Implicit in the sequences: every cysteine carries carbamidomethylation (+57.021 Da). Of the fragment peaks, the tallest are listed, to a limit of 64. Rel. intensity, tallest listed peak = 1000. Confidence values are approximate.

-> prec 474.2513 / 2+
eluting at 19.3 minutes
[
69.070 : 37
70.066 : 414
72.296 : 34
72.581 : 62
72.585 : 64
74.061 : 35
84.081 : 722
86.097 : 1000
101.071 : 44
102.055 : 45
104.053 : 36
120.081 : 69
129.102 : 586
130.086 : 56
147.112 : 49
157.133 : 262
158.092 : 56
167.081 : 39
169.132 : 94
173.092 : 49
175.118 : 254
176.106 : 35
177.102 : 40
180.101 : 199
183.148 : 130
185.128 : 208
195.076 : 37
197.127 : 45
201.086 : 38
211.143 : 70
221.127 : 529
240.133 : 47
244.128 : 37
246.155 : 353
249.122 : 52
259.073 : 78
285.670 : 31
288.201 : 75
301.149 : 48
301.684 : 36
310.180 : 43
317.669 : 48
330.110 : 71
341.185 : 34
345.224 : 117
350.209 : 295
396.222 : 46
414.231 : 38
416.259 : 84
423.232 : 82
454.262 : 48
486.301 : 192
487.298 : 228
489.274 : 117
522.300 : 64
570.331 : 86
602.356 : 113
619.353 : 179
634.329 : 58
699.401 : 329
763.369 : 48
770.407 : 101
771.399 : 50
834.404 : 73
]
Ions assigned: 175.118 y1 | 288.201 y2 | 345.224 y3 | 416.259 y4 | 487.298 y5 | 634.329 y6 | 317.669 y6(2+) | 763.369 y7 | 834.404 y8 | 185.128 b2 | 158.092 y1-NH3 | 570.331 y6-CH4SO | 285.670 y6-CH4SO(2+) | 770.407 y8-CH4SO | 157.133 a2 | 86.097 imm. L/I | 102.055 imm. E | 104.053 imm. M
Ranked matches:
1. IAEM[+15.9949]AAGIR (confidence 99%)
Elemental formula: C39H70N12O13S
Monoisotopic mass: 946.4906 Da
Share of listed intensity explained: 33%
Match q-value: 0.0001
Taxon: Nitrospira moscoviensis
Precursor neutral mass: 946.488 Da
Order not fixed by the main ion series: none
Likely co-fragmented peptide: KGDKLEKPVTFR (3+, m/z 473.28): 301.149 b3 | 423.232 y3 | 522.300 y4 | 619.353 y5

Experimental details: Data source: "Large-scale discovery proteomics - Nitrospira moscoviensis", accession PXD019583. The sample comes from Nitrospira moscoviensis. The sample was digested using trypsin. Data acquired on Q Exactive.